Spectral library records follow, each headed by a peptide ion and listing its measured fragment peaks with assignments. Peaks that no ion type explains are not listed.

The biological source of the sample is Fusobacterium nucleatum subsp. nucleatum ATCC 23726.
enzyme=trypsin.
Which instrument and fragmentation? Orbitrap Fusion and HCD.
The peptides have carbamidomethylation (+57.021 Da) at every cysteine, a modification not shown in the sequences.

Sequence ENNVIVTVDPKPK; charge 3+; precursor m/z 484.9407
<pre>
469.314 (I=1000) y4
244.166 (I=935) y2
226.155 (I=757) y2-H2O
129.102 (I=657) y1-H2O
147.113 (I=625) y1
784.458 (I=347) y7
340.126 (I=292) b3-H2O
130.086 (I=242) y1-NH3
226.083 (I=198) b2-H2O
457.204 (I=171) b4
358.136 (I=169) b3
584.341 (I=158) y5
341.183 (I=150) int DPK
883.525 (I=142) y8
244.093 (I=138) b2
235.161 (I=137) y4++
439.194 (I=113) b4-H2O
683.410 (I=112) y6
372.261 (I=89) y3
429.209 (I=79) a4
440.251 (I=75) int VDPK
316.151 (I=64) int TVD
</pre>
Match probability: 99%

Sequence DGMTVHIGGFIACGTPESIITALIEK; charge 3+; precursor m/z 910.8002
<pre>
1015.469 (I=1000) b10
1213.705 (I=886) y11
641.273 (I=556) b6
754.357 (I=498) b7
1199.590 (I=475) b12
1128.552 (I=473) b11
787.494 (I=446) y7
987.611 (I=439) y9
674.410 (I=413) y6
227.103 (I=337) int PE
314.135 (I=312) int PES
868.401 (I=287) b9
987.475 (I=284) a10
199.108 (I=254) int TP
319.108 (I=239) int CGT
573.362 (I=222) y5
1116.653 (I=221) y10
427.220 (I=219) int PESI
258.145 (I=209) y2-H2O
502.325 (I=205) y4
296.125 (I=203) int PES-H2O
276.156 (I=201) y2
389.240 (I=190) y3
399.261 (I=185) int IITA
607.357 (I=178) y11++
286.177 (I=170) int ITA
613.278 (I=146) a6
232.075 (I=146) int AC
540.304 (I=128) int PESII
900.578 (I=126) y8
218.060 (I=125) int CG
811.379 (I=118) b8
726.363 (I=113) a7
387.135 (I=112) b4-H2O
1499.681 (I=96) b15-H2O
1517.690 (I=92) b15
486.203 (I=89) b5-H2O
1371.774 (I=87) y13
301.097 (I=83) int CGT-H2O
405.145 (I=80) b4
1359.621 (I=80) b13
623.262 (I=73) b6-H2O
251.151 (I=72) int HI
159.077 (I=71) int GT
997.462 (I=69) b10-H2O
</pre>
Match probability: 99%